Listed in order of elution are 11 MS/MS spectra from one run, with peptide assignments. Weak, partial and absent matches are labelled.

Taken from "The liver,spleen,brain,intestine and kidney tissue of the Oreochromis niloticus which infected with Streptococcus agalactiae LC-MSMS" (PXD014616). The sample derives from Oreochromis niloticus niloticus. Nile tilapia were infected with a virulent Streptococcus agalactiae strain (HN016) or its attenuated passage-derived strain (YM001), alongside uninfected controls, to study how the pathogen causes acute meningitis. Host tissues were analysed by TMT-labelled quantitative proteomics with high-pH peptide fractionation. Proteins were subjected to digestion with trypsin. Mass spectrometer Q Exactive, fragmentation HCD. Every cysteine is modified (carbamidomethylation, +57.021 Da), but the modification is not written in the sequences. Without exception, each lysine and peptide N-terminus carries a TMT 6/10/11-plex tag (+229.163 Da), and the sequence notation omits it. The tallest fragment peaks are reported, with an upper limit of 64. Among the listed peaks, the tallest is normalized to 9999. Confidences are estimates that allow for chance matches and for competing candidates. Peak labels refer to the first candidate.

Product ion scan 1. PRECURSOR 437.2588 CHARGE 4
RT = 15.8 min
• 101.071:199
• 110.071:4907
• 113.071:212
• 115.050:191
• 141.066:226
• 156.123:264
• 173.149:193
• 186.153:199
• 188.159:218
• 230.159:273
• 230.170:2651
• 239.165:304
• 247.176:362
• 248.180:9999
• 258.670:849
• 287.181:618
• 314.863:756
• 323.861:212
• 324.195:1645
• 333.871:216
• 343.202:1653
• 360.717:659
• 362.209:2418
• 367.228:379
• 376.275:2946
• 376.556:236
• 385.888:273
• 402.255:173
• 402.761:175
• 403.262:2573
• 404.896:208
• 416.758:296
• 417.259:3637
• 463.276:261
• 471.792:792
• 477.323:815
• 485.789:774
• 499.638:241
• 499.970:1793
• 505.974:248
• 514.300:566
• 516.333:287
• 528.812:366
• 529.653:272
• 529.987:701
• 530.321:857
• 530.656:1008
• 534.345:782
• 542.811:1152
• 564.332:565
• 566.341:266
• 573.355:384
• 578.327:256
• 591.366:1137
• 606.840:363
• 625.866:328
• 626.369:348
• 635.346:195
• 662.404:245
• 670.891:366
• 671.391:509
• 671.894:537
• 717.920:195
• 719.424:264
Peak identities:
376.28 → y1
534.35 → y3
591.37 → y4
662.40 → y5
367.23 → b1
516.33 → y3-H2O
258.67 → y3-H2O(2+)
573.36 → y4-H2O
287.18 → y4-H2O(2+)
110.07 → imm(H)
230.17 → cleaved tag
Putative peptide: HSVFVIGNAGTGK via the M+1 peak (confidence 65%); or another sequence or form (confidence 35%)
Observed mass: 1745.006 Da (M+1 peak)

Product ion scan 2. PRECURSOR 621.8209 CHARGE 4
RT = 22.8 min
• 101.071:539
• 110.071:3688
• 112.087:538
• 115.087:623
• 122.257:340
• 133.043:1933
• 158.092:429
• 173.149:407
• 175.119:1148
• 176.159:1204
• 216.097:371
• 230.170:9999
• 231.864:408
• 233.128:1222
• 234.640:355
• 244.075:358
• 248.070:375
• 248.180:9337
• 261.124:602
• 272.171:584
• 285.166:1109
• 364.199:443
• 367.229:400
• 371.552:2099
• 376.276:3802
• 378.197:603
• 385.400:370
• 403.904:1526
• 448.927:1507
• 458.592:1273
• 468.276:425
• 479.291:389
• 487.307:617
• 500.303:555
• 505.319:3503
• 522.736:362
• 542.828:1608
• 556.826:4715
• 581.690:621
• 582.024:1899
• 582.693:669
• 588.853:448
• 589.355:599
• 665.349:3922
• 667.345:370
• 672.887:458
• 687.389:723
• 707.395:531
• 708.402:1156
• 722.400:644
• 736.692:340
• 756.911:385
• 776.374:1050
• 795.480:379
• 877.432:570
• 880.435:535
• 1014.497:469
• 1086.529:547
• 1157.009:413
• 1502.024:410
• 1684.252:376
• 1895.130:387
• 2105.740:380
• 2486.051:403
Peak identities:
376.28 → y1
505.32 → y2
665.35 → y3
880.44 → y5
468.28 → b2
234.64 → b2(2+)
285.17 → b3(2+)
378.20 → b5(2+)
556.83 → b6(2+)
371.55 → b6(3+)
403.90 → b7(3+)
722.40 → b9(2+)
487.31 → y2-H2O
776.37 → y4-NH3
101.07 → imm(Q)
110.07 → imm(H)
133.04 → imm(C(cam))
230.17 → cleaved tag
Putative peptide: THTGEKPYACSQCEK via the M+1 peak (confidence 98%)
Modifications: only the fixed ones
Theoretical neutral mass: 2482.2553 Da
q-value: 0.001
Source protein: Transcriptional repressor CTCF (CTCF, A0A669C5Q2)
Residues: 668-682
Observed mass: 2483.254 Da (M+1 peak)

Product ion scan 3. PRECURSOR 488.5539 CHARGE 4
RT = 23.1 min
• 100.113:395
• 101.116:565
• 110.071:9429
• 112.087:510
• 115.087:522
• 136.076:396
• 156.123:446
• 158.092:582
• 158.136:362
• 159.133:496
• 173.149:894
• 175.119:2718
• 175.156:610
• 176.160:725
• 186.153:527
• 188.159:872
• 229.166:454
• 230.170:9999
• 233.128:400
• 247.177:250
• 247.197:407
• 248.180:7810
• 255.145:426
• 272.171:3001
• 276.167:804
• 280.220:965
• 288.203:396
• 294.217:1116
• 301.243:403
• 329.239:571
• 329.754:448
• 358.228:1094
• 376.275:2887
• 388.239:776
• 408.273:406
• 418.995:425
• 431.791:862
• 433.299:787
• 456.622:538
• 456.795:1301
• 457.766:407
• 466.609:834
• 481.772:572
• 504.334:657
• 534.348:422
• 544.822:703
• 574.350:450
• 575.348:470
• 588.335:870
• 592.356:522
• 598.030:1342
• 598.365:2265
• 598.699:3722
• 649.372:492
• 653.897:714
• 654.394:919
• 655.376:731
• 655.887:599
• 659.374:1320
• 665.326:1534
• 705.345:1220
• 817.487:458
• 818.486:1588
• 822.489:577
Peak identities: no ion series assigned
Putative peptide: unassigned
Observed mass: 1950.186 Da

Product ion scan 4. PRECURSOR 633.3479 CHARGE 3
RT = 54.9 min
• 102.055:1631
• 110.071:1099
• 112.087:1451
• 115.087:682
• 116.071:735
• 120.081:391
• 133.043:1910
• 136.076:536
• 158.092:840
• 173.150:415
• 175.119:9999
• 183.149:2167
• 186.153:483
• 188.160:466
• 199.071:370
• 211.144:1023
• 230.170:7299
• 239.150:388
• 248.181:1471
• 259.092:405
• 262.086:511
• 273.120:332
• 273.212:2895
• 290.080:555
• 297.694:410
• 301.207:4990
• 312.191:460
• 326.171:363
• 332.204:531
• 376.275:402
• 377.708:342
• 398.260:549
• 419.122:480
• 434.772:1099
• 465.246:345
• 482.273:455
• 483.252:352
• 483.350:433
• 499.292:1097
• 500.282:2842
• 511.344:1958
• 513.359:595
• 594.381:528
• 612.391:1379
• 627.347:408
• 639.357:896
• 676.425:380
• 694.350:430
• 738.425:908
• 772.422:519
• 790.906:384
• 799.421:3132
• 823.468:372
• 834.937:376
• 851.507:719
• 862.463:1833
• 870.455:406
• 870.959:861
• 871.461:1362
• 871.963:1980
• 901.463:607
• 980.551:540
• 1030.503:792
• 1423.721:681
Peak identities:
175.12 → y1
500.28 → y4
434.77 → y7(2+)
499.29 → y8(2+)
694.35 → y11(2+)
799.42 → y13(2+)
301.21 → b1
398.26 → b2
511.34 → b3
612.39 → b4
772.42 → b5
901.46 → b6
1030.50 → b7
862.46 → b13(2+)
158.09 → y1-NH3
273.12 → y2-NH3
482.27 → y4-H2O
483.25 → y4-NH3
639.36 → y5-NH3
738.43 → y6-NH3
851.51 → y7-NH3
980.55 → y8-NH3
790.91 → y13-NH3(2+)
594.38 → b4-H2O
273.21 → a1
483.35 → a3
627.35 → precursor-H2O(3+)
183.15 → PL-CO internal
211.14 → PL internal
259.09 → EE internal
262.09 → TC internal
290.08 → CE internal
312.19 → PLT internal
326.17 → PLD internal
419.12 → CEE internal
102.06 → imm(E)
112.09 → imm(R-NH3)
133.04 → imm(C(cam))
230.17 → cleaved tag
Putative peptide: APLTCEELVRPLDR (confidence 99%)
Modifications: only the fixed ones
Theoretical neutral mass: 1897.0294 Da
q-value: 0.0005
Source protein: Uncharacterized protein (I3KZI3)
Residues: 22-35
Observed mass: 1897.022 Da
Cleavage: one end was not made by the enzyme

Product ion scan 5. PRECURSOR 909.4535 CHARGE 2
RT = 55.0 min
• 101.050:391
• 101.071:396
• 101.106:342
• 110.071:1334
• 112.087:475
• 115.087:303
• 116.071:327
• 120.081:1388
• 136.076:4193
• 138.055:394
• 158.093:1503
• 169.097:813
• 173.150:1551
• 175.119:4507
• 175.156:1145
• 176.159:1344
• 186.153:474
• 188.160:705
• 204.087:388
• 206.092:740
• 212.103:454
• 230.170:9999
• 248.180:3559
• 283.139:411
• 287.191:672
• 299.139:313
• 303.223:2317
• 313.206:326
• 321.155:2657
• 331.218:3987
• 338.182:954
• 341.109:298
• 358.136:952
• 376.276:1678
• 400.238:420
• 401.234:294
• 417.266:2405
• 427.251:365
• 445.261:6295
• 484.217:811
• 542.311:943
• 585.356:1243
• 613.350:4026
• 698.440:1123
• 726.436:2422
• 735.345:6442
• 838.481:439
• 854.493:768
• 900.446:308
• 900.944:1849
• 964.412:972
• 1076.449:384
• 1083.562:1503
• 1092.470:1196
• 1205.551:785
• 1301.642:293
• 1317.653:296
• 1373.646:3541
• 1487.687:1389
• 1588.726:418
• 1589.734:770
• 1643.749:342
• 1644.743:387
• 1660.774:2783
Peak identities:
175.12 → y1
338.18 → y2
735.35 → y5
964.41 → y7
1092.47 → y8
1205.55 → y9
1373.65 → y11
1487.69 → y12
331.22 → b1
445.26 → b2
542.31 → b3
613.35 → b4
726.44 → b5
854.49 → b6
1083.56 → b8
1317.65 → b10
158.09 → y1-NH3
321.16 → y2-NH3
484.22 → y3-NH3
427.25 → b2-H2O
303.22 → a1
417.27 → a2
585.36 → a4
698.44 → a5
900.45 → precursor-H2O(2+)
900.94 → precursor-NH3(2+)
169.10 → PA internal
212.10 → NP internal
283.14 → NPA internal
358.14 → QND internal
101.07 → imm(Q)
112.09 → imm(R-NH3)
120.08 → imm(F)
136.08 → imm(Y)
230.17 → cleaved tag
Putative peptide: TNPAIQNDFSYYR (confidence 99%)
Modifications: only the fixed ones
Theoretical neutral mass: 1816.8947 Da
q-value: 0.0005
Observed mass: 1816.892 Da
Cleavage: one end was not made by the enzyme

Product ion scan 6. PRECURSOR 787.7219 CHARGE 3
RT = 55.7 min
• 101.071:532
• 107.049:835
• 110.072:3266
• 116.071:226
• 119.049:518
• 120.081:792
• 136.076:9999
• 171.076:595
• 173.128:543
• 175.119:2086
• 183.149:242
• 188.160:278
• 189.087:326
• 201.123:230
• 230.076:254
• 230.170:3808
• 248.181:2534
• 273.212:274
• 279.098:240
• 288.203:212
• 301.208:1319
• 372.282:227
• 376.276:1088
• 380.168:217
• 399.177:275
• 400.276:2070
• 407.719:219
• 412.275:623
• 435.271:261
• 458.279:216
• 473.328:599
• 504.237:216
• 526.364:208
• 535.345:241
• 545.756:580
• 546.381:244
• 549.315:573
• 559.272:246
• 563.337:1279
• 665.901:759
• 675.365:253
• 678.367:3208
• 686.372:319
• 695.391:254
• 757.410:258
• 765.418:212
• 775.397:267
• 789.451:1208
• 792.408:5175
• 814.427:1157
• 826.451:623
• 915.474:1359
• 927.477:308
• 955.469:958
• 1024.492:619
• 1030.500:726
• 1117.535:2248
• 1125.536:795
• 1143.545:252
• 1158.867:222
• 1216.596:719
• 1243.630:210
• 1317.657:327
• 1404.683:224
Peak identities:
175.12 → y1
288.20 → y2
435.27 → y3
549.32 → y4
686.37 → y5
757.41 → y6
814.43 → y7
407.72 → y7(2+)
915.47 → y8
1030.50 → y9
1117.54 → y10
559.27 → y10(2+)
1216.60 → y11
1317.66 → y12
1404.68 → y13
301.21 → b1
400.28 → b2
563.34 → b3
678.37 → b4
792.41 → b5
955.47 → b6
1143.55 → b8
1024.49 → b7-H2O
1125.54 → b8-H2O
273.21 → a1
372.28 → a2
535.35 → a3
927.48 → a6
171.08 → ST-H2O internal
173.13 → TV-CO internal
189.09 → ST internal
201.12 → TV internal
230.08 → DN internal
279.10 → YD internal
380.17 → GAHN internal
399.18 → HNF internal
110.07 → imm(H)
120.08 → imm(F)
136.08 → imm(Y)
230.17 → cleaved tag
Putative peptide: AVYDNYSTVSDTGAHNFLR via the M+2 peak (confidence 99%)
Modifications: only the fixed ones
Theoretical neutral mass: 2358.1443 Da
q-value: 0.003
Source protein: Dipeptidyl peptidase 3 (DPP3, A0A669F1C1)
Residues: 658-676
Observed mass: 2360.144 Da (M+2 peak)

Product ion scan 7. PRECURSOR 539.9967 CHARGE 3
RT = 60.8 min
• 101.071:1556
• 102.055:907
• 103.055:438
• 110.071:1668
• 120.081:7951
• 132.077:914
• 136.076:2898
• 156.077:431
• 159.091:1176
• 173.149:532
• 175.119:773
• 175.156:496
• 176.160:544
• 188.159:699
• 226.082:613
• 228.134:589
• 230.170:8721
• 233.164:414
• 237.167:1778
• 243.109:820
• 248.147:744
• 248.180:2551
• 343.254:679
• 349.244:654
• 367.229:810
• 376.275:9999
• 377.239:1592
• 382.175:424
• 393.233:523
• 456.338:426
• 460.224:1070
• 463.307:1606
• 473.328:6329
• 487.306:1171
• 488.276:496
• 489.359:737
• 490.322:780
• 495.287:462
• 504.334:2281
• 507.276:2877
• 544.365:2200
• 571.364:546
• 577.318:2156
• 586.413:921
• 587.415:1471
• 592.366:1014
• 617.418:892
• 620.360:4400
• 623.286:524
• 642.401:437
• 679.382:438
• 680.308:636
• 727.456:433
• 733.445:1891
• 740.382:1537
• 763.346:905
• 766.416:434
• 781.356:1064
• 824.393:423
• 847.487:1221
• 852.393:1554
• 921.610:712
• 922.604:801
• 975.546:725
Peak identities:
376.28 → y1
473.33 → y2
237.17 → y2(2+)
544.37 → y3
393.23 → b1
507.28 → b2
620.36 → b3
733.45 → b4
847.49 → b5
975.55 → b6
592.37 → a3
101.07 → imm(Q)
136.08 → imm(Y)
230.17 → cleaved tag
Putative peptide: YNLLNQVAPK (confidence 99%)
Modifications: only the fixed ones
Theoretical neutral mass: 1616.9656 Da
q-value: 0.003
Source protein: Lymphocyte cytosolic protein 1 (L-plastin) (LCP1, A0A669DPK6)
Residues: 306-315
Observed mass: 1616.968 Da
Cleavage: one end was not made by the enzyme

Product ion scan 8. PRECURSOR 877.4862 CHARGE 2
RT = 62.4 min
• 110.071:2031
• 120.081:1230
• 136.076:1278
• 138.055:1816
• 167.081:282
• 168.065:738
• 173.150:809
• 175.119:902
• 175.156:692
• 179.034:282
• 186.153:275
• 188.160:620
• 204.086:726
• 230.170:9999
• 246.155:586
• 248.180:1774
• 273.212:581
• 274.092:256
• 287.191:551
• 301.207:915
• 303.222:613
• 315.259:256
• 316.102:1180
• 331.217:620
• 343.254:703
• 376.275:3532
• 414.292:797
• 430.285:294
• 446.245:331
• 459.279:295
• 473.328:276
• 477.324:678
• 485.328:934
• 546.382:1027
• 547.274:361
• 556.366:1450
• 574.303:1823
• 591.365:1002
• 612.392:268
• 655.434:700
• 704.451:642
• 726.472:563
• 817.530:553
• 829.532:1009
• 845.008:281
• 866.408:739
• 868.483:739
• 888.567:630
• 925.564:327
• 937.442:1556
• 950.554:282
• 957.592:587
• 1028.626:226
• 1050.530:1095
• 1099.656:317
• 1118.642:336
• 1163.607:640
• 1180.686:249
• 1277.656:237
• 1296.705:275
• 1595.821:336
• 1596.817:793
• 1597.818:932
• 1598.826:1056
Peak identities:
376.28 → y1
477.32 → y2
591.37 → y3
704.45 → y4
817.53 → y5
888.57 → y6
1180.69 → y8
331.22 → b1
459.28 → b2
574.30 → b3
866.41 → b5
937.44 → b6
1050.53 → b7
1163.61 → b8
1277.66 → b9
303.22 → a1
868.48 → precursor-H2O(2+)
136.08 → imm(Y)
230.17 → cleaved tag
Putative peptide: TQDYEALLNTK (confidence 99%)
Modifications: only the fixed ones
Theoretical neutral mass: 1752.9664 Da
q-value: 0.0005
Source protein: Keratin 18a, tandem duplicate 1 (krt18a.1, I3JRH6)
Residues: 381-391
Observed mass: 1752.958 Da
Cleavage: one end was not made by the enzyme

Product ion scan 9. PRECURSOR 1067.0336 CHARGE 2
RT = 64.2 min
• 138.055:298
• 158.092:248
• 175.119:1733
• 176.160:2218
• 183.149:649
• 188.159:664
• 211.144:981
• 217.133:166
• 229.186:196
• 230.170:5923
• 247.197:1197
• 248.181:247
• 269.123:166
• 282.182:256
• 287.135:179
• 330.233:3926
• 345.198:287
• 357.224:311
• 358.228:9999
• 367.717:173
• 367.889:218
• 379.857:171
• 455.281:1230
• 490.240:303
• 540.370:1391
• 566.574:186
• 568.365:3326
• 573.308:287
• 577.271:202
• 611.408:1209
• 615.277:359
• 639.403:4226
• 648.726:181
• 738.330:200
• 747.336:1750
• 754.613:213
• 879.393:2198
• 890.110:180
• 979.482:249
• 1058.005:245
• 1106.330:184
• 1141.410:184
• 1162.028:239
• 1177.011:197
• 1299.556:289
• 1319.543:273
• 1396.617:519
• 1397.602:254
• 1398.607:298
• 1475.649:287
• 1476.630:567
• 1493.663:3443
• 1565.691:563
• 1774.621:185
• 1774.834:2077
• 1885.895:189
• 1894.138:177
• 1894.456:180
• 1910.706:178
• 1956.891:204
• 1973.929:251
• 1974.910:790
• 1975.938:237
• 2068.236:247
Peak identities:
175.12 → y1
490.24 → y3
577.27 → y4
879.39 → y7
1299.56 → y11
1396.62 → y12
1493.66 → y13
747.34 → y13(2+)
1774.83 → y16
358.23 → b1
455.28 → b2
568.37 → b3
639.40 → b4
158.09 → y1-NH3
287.14 → y2-NH3
1475.65 → y13-H2O
1476.63 → y13-NH3
738.33 → y13-H2O(2+)
330.23 → a1
540.37 → a3
611.41 → a4
183.15 → PL-CO internal
211.14 → PL internal
282.18 → PLA internal
615.28 → PPFGTD internal
230.17 → cleaved tag
Putative peptide: QPLAPPFGTDNSTSWER via the M+1 peak (confidence 99%)
Modifications: only the fixed ones
Theoretical neutral mass: 2131.0537 Da
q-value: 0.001
Source protein: Si:dkey-276j7.1 (lg23h7orf57, A0A669ERM9)
Residues: 184-200
Observed mass: 2132.053 Da (M+1 peak)

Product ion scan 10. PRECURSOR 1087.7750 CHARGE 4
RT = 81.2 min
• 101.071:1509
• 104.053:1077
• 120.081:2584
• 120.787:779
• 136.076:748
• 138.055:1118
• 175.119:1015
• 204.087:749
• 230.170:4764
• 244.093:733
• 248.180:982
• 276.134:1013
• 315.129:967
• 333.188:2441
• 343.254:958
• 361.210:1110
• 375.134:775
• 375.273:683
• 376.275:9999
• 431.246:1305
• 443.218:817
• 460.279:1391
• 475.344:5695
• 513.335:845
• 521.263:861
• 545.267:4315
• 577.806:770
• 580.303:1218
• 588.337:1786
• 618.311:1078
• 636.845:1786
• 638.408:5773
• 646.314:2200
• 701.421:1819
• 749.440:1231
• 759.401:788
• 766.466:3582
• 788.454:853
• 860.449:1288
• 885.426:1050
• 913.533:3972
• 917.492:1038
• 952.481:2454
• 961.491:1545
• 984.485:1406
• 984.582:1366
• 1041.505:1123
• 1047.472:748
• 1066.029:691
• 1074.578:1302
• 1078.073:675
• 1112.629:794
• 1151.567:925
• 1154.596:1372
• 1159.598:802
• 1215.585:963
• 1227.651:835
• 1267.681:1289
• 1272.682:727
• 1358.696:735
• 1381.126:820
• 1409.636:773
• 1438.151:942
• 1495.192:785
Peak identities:
376.28 → y1
475.34 → y2
638.41 → y3
766.47 → y4
913.53 → y5
1112.63 → y7
1227.65 → y8
1358.70 → y9
361.21 → b1
460.28 → b2
588.34 → b3
701.42 → b4
788.45 → b5
917.49 → b6
1159.60 → b8
1272.68 → b9
952.48 → b14(2+)
1215.59 → b19(2+)
1381.13 → b22(2+)
1409.64 → b23(2+)
1438.15 → b24(2+)
749.44 → y4-NH3
244.09 → NE internal
276.13 → FQ internal
315.13 → DQA internal
375.13 → MDQ internal
101.07 → imm(Q)
104.05 → imm(M)
120.08 → imm(F)
136.08 → imm(Y)
230.17 → cleaved tag
Putative peptide: MVQLSEQNLVECSRPEGNEGCNGGLMDQAFQYVK via the M+2 peak (confidence 98%)
Modifications: only the fixed ones
Theoretical neutral mass: 4345.0641 Da
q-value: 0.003
Observed mass: 4347.071 Da (M+2 peak)

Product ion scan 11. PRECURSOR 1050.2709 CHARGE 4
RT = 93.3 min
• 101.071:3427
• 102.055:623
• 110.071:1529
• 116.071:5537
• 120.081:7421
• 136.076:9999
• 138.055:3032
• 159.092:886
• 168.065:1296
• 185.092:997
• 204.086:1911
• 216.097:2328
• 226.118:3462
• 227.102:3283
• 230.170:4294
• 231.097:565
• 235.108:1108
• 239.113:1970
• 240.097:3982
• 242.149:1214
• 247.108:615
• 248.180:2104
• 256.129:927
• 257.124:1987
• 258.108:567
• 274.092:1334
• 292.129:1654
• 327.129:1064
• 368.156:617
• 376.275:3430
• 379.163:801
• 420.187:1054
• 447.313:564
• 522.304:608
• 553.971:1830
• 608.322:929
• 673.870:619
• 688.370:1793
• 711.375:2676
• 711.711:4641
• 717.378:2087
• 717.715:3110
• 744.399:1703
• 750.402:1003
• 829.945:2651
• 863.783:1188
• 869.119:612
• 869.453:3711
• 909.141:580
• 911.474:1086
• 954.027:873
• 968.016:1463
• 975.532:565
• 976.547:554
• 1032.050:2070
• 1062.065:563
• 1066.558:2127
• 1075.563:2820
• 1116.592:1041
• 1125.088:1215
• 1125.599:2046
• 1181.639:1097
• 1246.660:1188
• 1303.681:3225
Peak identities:
116.07 → y1
829.95 → b10(2+)
911.47 → b11(2+)
968.02 → b12(2+)
1032.05 → b13(2+)
688.37 → b13(3+)
1075.56 → b14(2+)
717.38 → b14(3+)
1125.09 → b15(2+)
750.40 → b15(3+)
1181.64 → b16(2+)
1303.68 → b18(2+)
869.45 → b18(3+)
226.12 → y2-H2O
227.10 → y2-NH3
1066.56 → b14-H2O(2+)
1116.59 → b15-NH3(2+)
216.10 → QS internal
231.10 → TE internal
242.15 → LQ internal
257.12 → QQ internal
292.13 → QY internal
420.19 → QYQ internal
101.07 → imm(Q)
102.06 → imm(E)
120.08 → imm(F)
136.08 → imm(Y)
230.17 → cleaved tag
717.72 → b14(3+) M+1
1125.60 → b15(2+) M+1
Putative peptide: NKPEDRPTFDYLQSVLEDFYTATESQYQQQP via the M+2 peak (confidence 85%); or another sequence or form (confidence 15%)
Modifications: only the fixed ones
Theoretical neutral mass: 4195.0428 Da
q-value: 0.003
Source protein: Tyrosine-protein kinase (HCK, A0A669DUZ5)
Residues: 525-555
Observed mass: 4197.054 Da (M+2 peak)